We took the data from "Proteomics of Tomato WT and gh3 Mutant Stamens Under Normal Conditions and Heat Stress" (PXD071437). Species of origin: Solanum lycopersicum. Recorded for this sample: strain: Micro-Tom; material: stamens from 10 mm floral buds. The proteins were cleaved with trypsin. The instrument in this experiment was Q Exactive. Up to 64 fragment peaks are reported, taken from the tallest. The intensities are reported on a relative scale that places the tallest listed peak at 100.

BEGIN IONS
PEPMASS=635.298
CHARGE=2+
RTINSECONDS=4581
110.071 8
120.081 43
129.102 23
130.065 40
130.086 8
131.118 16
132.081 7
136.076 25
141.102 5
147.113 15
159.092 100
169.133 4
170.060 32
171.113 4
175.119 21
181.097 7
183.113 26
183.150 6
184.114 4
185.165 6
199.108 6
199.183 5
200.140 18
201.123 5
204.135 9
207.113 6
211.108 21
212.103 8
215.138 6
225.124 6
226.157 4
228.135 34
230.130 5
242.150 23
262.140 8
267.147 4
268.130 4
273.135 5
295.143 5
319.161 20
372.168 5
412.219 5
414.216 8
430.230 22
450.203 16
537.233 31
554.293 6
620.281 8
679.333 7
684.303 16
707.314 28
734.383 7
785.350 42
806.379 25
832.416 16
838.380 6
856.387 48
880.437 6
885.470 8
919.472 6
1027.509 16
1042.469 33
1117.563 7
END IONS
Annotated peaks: 147.11: y(1) +K | 262.14: y(2) +D | 319.16: y(3) +G | 450.20: y(4) +M | 537.23: y(5) +S | 684.30: y(6) +F | 785.35: y(7) +T | 856.39: y(8) +A | 1042.47: y(9) +W | 228.14: b(2) +LN | 414.22: b(3) +W | 129.10: y(1)-H2O | 130.09: y(1)-NH3 | 838.38: y(8)-H2O | 211.11: b(2)-NH3 | 200.14: a(2) | 372.17: internal NWA | 120.08: F immonium | 159.09: W immonium
Call: LNWATFSMGDK (99%)
Modifications: none | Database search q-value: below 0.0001 | Protein: RRM domain-containing protein (A0A3Q7G6V3) | Residues: 190-200 | Species: Solanum lycopersicum | Residues the ladder does not order: L1-N2